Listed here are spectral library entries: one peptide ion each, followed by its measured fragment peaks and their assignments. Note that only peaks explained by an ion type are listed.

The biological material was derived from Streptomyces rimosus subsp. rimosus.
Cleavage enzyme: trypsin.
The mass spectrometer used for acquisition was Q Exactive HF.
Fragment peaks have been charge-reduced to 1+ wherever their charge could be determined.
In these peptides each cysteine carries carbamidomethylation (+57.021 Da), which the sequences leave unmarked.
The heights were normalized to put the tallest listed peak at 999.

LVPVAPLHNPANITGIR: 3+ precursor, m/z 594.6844
175.120 320 y1
185.165 448 a2
213.159 115 b2
268.166 172 int(PVA)
282.182 220 int(APL)
288.204 101 y2
446.273 100 y4
615.363 223 int(PVAPLH)
673.404 205 y6
841.490 999 y8
955.534 417 y9
1092.595 410 y10
1302.728 354 y12
1373.768 584 y13
1569.892 172 y15
Estimated probability: 0.99

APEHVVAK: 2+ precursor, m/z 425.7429
70.066 539 immonium P
72.082 116 immonium V
84.082 308 immonium K-17
101.108 23 immonium K
102.055 30 immonium E
110.072 297 immonium H
129.103 505 y1-18
130.087 199 y1-17
141.103 260 a2
147.113 294 y1
169.098 131 b2
199.109 89 int(PE-28)
200.140 59 y2-18
209.092 23 int(PE-18)
209.140 37 int(HV-28)
218.151 212 y2
227.104 88 int(PE)
237.135 53 int(HV)
249.100 35 int(EH-18)
267.109 73 int(EH)
277.177 64 y5^2+
317.219 121 y3
332.695 24 y6-18^2+
336.204 59 int(HVV)
348.167 36 int(EHV-18)
364.160 73 int(PEH)
366.179 83 int(EHV)
381.221 27 y7-18^2+
416.291 76 y4
435.199 42 b4
465.248 16 int(EHVV)
506.275 36 a5
534.269 73 b5
553.347 208 y5
562.301 74 int(PEHVV)
633.336 105 b6
664.378 25 y6-18
682.389 164 y6
779.444 999 y7
Estimated probability: 0.99

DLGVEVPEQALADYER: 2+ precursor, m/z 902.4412
136.078 22 immonium Y
157.098 50 int(GV)
171.114 10 int(LG)
175.120 50 y1
201.125 67 a2
227.103 22 int(PE)
229.120 106 b2
270.183 15 int(LGV)
286.141 253 b3
355.162 28 int(PEQ)
357.215 62 a4
385.210 86 b4
399.225 15 int(LGVE)
467.228 107 y3
486.258 32 a5
496.242 35 b5-18
514.253 129 b5
582.251 21 y4
585.329 12 a6
613.323 32 b6
653.288 34 y5
766.375 31 y6
837.416 40 y7
948.442 13 y8-17
965.471 50 y8
1174.542 22 y10-17
1191.567 999 y10
1290.636 139 y11
1401.664 28 y12-18
1419.678 170 y12
1575.769 11 y14
Estimated probability: 0.99

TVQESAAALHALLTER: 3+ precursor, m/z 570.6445
173.129 999 a2
175.120 343 y1
201.124 281 b2
212.103 135 int(SAA-18)
230.113 135 int(SAA)
440.214 400 b4-18
476.785 61 y8^2+
518.295 91 y4
631.384 122 y5
702.416 388 y6
839.478 699 y7
952.562 217 y8
1023.602 258 y9
1094.635 199 y10
1252.707 255 y12
Estimated probability: 0.99

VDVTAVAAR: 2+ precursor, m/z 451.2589
72.082 999 immonium V
74.061 39 immonium T
158.092 72 y1-17
171.113 66 int(AV)
173.130 32 int(VT-28)
175.120 281 y1
187.108 90 a2
201.124 47 int(VT)
215.104 244 b2
272.160 30 int(VTA)
300.168 30 y3-17
316.151 24 int(DVT)
317.194 58 y3
416.263 78 y4
487.302 241 y5
588.349 390 y6
687.417 198 y7
802.451 137 y8
Estimated probability: 0.99

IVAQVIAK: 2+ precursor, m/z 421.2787
72.082 360 immonium V
84.045 51 immonium Q-17
84.082 67 immonium K-17
86.097 999 immonium L/I
101.072 136 immonium Q
129.103 81 y1-18
130.087 29 y1-17
143.118 17 int(VA-28)
147.113 67 y1
171.113 23 int(VA)
185.166 344 a2
200.104 121 int(AQ)
200.140 139 y2-18
213.160 90 b2
218.151 57 y2
228.135 30 int(QV)
299.172 202 int(VAQ)
331.235 53 y3
398.241 31 int(VAQV)
412.258 33 b4
430.303 34 y4
558.364 17 y5
629.400 219 y6
728.471 71 y7
Estimated probability: 0.99